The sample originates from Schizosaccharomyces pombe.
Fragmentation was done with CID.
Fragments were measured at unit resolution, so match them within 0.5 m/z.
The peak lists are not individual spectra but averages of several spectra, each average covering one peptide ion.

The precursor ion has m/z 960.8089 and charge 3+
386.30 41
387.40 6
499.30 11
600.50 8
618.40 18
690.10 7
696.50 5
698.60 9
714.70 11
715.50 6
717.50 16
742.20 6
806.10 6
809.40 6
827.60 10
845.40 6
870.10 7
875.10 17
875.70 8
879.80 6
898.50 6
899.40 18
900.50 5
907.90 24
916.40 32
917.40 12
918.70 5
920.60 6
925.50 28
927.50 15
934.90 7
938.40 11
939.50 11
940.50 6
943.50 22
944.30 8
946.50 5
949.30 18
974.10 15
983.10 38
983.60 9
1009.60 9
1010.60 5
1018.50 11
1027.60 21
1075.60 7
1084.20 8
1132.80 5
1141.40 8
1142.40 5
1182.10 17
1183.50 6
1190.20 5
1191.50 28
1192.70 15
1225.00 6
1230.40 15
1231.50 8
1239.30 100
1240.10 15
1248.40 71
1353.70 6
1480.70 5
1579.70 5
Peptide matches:
1) IFIQNDNAPEQQSGPDVAELNTLPNR - 99%
Mods: none
Bond coverage: 14 of 25
Source protein: Protein slt1 (slt1, O13791)
Protein's organism: Schizosaccharomyces pombe
Order not shown by the fragments: I1-Q4, N5-N7, P9-E10, G14-V17, A18-E19, P24-N25
Peak identities:
386.30	y3
387.40	y3 isotope
499.30	y4
600.50	y5
696.50	y6-18
698.60	y13(2+)
742.20	y14(2+)
806.10	y15(2+)
827.60	y7
845.40	b7
870.10	y16(2+)
898.50	b8-18
899.40	b8-17
900.50	b8-17 isotope
916.40	b8
917.40	b8 isotope
918.70	b17-18(2+)
925.50	y17-18(2+)
927.50	b17(2+)
974.10	y18-18(2+)
983.10	y18(2+)
1009.60	y9-18 or y19-18(2+)
1018.50	y19(2+) or b19-18(2+)
1027.60	y9
1084.20	b20(2+)
1141.40	b21(2+)
1190.20	y22(2+)
1191.50	b22(2+)
1239.30	b23-18(2+)
1248.40	b23(2+)
1353.70	b25(2+)